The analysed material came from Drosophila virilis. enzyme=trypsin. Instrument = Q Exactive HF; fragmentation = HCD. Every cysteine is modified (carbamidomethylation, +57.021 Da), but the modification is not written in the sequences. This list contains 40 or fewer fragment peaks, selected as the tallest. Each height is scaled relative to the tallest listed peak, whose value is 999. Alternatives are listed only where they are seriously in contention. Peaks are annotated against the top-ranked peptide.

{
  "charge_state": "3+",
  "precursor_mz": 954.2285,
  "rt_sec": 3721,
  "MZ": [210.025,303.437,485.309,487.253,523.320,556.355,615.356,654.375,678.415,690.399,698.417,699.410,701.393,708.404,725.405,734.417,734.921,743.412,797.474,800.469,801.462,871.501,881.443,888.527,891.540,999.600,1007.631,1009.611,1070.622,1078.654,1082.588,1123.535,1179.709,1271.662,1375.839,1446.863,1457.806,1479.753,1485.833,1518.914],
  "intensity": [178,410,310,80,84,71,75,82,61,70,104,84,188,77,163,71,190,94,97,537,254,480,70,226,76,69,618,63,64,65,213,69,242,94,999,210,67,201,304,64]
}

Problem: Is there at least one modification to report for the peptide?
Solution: None.

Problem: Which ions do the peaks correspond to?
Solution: 485.309 -> y5; 556.355 -> y6 +A; 698.417 -> y8 +AA; 797.474 -> y9 +V; 1007.631 -> y11 +PL; 1078.654 -> y12 +A; 1179.709 -> y13 +T; 1375.839 -> y15 +PV; 1446.863 -> y16 +A; 487.253 -> b5; 701.393 -> b7 +TL; 800.469 -> b8 +V; 871.501 -> b9 +A; 999.600 -> b10 +K; 1070.622 -> b11 +A; 1485.833 -> b16; 743.412 -> b16^2; 734.417 -> b16-H2O^2; 734.921 -> b16-NH3^2; 523.320 -> PLVAAA internal

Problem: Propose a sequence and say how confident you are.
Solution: STRAATLVAKATTAAAPVTAPLVAAAPVAAK
Match confidence: confident, 99%

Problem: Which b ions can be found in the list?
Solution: b5, b7, b8, b9, b10, b11 and b16.

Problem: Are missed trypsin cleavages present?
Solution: 2 skipped, after R3 and K10.

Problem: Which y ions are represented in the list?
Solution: y5, y6, y8, y9, y11, y12, y13, y15 and y16.

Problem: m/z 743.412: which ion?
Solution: The peak at m/z 743.412 is assigned to b16^2, which represents the first 16 residues (STRAATLVAKATTAAA), charge 2+.